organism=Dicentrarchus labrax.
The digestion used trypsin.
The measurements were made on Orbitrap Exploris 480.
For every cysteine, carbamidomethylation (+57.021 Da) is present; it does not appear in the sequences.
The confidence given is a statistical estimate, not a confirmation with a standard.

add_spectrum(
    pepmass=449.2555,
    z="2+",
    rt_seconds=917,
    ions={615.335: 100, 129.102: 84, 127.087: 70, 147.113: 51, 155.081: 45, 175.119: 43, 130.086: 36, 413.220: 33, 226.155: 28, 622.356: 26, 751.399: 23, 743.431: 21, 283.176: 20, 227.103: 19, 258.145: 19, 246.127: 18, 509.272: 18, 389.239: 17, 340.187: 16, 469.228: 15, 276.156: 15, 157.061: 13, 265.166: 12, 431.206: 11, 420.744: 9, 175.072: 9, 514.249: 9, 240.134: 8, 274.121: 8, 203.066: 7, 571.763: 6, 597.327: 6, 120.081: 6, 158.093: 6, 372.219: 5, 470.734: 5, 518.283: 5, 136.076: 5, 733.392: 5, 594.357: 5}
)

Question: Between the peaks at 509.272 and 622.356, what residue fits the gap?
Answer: That is a gap of 113.084, so it matches leucine or isoleucine (L/I) (residue mass 113.084).

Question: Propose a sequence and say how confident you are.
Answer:
1. GPKPEIEK	confident, 99%

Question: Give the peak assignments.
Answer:
127.087	a2
129.102	y1-H2O
130.086	y1-NH3
147.113	y1
155.081	b2
226.155	int PK
227.103	int PE
258.145	y2-H2O
265.166	b3-H2O
276.156	y2
283.176	b3
340.187	int PEI
372.219	y6++
389.239	y3
420.744	y7++
469.228	int PEIE
509.272	b5
518.283	y4
594.357	a6
597.327	y5-H2O
615.335	y5
622.356	b6
733.392	b7-H2O
743.431	y6
751.399	b7

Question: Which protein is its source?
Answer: Anion exchange protein (A0A8C4NLS8), residues 748 to 755 (other genes whose proteins hold it: 8).

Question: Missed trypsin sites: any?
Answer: Count: 0.

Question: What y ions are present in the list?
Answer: y1, y2, y3, y4, y5, y6 and y7.